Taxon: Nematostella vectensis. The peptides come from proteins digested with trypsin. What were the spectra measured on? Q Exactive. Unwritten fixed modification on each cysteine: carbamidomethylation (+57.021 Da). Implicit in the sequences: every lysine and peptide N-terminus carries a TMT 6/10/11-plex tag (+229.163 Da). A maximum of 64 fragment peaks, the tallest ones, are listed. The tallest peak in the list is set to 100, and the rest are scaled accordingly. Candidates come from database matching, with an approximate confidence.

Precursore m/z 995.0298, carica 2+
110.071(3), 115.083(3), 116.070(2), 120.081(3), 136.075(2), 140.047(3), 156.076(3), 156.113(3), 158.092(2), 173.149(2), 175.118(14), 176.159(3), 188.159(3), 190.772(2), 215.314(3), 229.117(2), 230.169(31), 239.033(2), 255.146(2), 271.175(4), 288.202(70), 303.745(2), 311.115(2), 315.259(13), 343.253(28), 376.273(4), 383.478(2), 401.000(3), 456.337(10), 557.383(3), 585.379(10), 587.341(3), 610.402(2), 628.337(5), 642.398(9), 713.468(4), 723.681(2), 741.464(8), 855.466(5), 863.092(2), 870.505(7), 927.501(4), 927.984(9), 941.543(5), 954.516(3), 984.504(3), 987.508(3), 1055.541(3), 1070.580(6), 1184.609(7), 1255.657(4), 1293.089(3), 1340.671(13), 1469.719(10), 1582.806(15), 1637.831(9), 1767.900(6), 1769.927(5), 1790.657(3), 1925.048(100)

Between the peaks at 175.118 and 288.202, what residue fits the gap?
Gap of 113.084 observed, consistent with residue mass 113.084 for leucine or isoleucine (L/I).

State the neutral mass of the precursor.
With 1.00728 as the proton mass, (m/z − 1.00728) × 2 = 1988.045 Da.

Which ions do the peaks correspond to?
  175.118 y_1+ +R
  288.202 y_2+ +L
  587.341 y_5+ +LAD
  343.253 b_1+ +I
  456.337 b_2+ +I
  585.379 b_3+ +E
  642.398 b_4+ +G
  741.464 b_5+ +V
  870.505 b_6+ +E
  941.543 b_7+ +A
  1070.580 b_8+ +E
  1184.609 b_9+ +N
  1255.657 b_10+ +A
  158.092 y_1-NH3+
  271.175 y_2-NH3+
  855.466 y_8-CH4SO+
  984.504 y_9-CH4SO+
  1055.541 y_10-CH4SO+
  1340.671 y_13-CH4SO+
  1469.719 y_14-CH4SO+
  315.259 a_1+
  557.383 a_3+
  713.468 a_5+
  230.169 tag ion

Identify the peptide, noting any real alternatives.
IIEGVEAENAM(ox)LADLR
How sure: 99%